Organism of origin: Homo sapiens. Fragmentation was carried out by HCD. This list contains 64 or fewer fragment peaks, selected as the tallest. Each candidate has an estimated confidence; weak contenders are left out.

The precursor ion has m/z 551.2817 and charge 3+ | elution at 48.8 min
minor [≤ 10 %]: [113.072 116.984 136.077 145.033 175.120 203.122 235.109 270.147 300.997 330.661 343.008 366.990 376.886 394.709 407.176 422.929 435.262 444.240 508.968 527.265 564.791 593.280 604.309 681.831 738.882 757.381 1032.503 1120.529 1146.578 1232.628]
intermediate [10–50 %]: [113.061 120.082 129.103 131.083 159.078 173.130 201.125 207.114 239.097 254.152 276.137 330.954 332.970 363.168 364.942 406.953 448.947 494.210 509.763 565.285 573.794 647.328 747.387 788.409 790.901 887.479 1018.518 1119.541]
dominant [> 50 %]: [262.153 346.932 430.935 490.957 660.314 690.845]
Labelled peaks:
y1+	175.120
y2+	262.153
y5+	660.314
y5++	330.661
y6+	788.409
y6++	394.709
y7+	887.479
y7++	444.240
y8+	1018.518
y8++	509.763
y9+	1146.578
y9++	573.794
y10++	647.328
y11++	690.845
y12++	747.387
y13++	790.901
b2+	159.078
y9-H2O++	564.791
y9-NH3++	565.285
b3-H2O+	254.152
a2+	131.083
SL-CO internal	173.130
SL internal	201.125
SF-CO internal	207.114
SF internal	235.109
FQ internal	276.137
SFQ internal	363.168
FQM internal	407.176
SFQM internal	494.210
KPWD internal	527.265
imm(F)	120.082
ID: ASLSFQMVKPWDSR (prob. 99%)
Modifications: none
Elemental formula: C74H114N20O21S
Calculated monoisotopic mass: 1650.8188 Da
Backbone bonds with an ion: 11 of 13
Observed mass: 1650.823 Da
Stretches of unproven order: P10-D12